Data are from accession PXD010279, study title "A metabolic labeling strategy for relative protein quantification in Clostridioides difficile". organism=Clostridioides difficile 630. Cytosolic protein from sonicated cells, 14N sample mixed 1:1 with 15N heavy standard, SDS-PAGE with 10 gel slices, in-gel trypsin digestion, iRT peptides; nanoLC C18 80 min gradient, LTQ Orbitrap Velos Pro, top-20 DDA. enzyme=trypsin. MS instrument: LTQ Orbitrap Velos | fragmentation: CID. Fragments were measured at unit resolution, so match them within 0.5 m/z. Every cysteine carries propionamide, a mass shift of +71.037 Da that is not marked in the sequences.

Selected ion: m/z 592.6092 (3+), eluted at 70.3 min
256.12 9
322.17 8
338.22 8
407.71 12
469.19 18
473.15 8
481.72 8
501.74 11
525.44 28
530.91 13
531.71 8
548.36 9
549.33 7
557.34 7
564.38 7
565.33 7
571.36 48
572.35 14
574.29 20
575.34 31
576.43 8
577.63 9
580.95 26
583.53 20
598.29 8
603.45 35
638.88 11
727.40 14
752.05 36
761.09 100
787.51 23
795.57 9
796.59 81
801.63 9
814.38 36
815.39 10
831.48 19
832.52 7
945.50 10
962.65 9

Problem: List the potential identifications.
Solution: AIAPFAPYMSEEMYR
P(correct): 0.99
Other candidates: none found

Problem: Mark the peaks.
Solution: 256.12 [b3], 338.22 [y2], 469.19 [y3], 481.72 [b9++], 525.44 [b10++], 571.36 [b6], 572.35 [b6 isotope], 580.95 [b11-H2O++], 598.29 [y4], 603.45 [y9++], 638.88 [y10++], 727.40 [y5], 752.05 [y12-H2O++], 761.09 [y12++], 787.51 [y13-H2O++], 796.59 [y13++], 801.63 [b14++], 814.38 [y6], 815.39 [y6 isotope], 831.48 [b8], 832.52 [b8 isotope], 945.50 [y7], 962.65 [b9]

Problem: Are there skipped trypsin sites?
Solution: Zero missed sites.

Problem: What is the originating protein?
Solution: Isoleucine--tRNA ligase (ileS, Q182V2), residues 755 to 769.

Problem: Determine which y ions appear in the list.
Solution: y2, y3, y4, y5, y6, y7, y9, y10, y12 and y13.